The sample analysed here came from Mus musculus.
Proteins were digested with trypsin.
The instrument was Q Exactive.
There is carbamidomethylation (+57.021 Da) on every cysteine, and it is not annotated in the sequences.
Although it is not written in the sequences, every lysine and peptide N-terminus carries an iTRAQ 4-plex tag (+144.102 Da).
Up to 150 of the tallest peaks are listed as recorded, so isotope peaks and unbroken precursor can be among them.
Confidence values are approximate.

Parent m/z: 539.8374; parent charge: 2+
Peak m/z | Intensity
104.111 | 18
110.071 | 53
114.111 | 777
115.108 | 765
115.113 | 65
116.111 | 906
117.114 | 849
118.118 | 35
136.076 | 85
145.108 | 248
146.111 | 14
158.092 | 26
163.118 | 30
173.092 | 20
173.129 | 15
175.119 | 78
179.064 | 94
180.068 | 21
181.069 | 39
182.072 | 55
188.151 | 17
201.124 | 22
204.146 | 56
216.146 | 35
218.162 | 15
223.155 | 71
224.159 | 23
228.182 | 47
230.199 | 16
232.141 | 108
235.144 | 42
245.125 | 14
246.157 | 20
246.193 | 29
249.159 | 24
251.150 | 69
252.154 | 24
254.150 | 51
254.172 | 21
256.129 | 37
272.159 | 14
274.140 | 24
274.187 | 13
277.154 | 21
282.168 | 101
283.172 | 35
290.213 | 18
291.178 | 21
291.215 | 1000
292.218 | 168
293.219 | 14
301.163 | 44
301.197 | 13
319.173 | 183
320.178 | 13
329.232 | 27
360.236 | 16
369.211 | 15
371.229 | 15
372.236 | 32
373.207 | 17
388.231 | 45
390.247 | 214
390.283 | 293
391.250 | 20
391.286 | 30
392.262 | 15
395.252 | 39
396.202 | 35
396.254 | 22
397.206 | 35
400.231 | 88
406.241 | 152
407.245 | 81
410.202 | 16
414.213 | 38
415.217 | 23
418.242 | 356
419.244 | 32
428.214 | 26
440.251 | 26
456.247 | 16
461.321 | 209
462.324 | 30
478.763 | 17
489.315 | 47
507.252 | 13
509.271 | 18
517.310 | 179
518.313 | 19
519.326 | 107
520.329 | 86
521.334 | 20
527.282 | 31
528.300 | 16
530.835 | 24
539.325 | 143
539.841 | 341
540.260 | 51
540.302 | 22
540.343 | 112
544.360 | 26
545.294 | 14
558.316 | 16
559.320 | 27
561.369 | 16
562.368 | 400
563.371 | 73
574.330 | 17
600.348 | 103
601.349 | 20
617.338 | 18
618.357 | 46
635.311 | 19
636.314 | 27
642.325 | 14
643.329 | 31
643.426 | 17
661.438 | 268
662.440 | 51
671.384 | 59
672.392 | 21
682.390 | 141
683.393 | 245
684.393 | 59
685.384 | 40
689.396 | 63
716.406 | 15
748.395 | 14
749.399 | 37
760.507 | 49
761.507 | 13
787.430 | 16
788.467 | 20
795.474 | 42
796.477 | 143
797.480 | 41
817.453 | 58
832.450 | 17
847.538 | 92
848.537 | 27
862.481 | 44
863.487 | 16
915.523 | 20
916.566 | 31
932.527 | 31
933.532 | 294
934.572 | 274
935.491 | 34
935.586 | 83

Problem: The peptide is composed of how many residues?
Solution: It has 8 residues.

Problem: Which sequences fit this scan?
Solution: SSVVTAVK
Probability: 99%

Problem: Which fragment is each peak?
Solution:
reporter	114.111
reporter	115.108
reporter	115.113
reporter	116.111
reporter	117.114
reporter M+1	118.118
whole tag	145.108
whole tag M+1	146.111
int. TA	173.092
int. VT-CO	173.129
int. VT	201.124
a1	204.146
b1	232.141
int. VTA-H2O	254.150
int. VTA	272.159
y1-NH3	274.187
a2	291.178
y1	291.215
y1 M+1	292.218
y1 M+2	293.219
b2-H2O	301.163
b2	319.173
b2 M+1	320.178
int. VVTA	371.229
a3	390.247
y2	390.283
a3 M+1	391.250
y2 M+1	391.286
b3-H2O	400.231
b3	418.242
b3 M+1	419.244
y3	461.321
y3 M+1	462.324
a4	489.315
b4	517.310
b4 M+1	518.313
precursor-H2O(2+)	530.835
precursor(2+)	539.841
precursor(2+) M+1	540.343
y4-H2O	544.360
y4	562.368
y4 M+1	563.371
b5-H2O	600.348
b5-H2O M+1	601.349
b5	618.357
y5-H2O	643.426
y5	661.438
y5 M+1	662.440
b6-H2O	671.384
b6-H2O M+1	672.392
b6	689.396
y6	760.507
y6 M+1	761.507
b7	788.467
y7	847.538
y7 M+1	848.537

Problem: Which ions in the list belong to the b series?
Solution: b1, b2, b3, b4, b5, b6 and b7.

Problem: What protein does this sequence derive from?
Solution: Cullin-associated NEDD8-dissociated protein 1 (Cand1, Q6ZQ38), residues 983 to 990.

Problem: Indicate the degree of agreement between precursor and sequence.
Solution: The m/z should be 539.8391 in theory, so the error is -3.2 ppm.

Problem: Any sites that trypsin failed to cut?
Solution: Zero.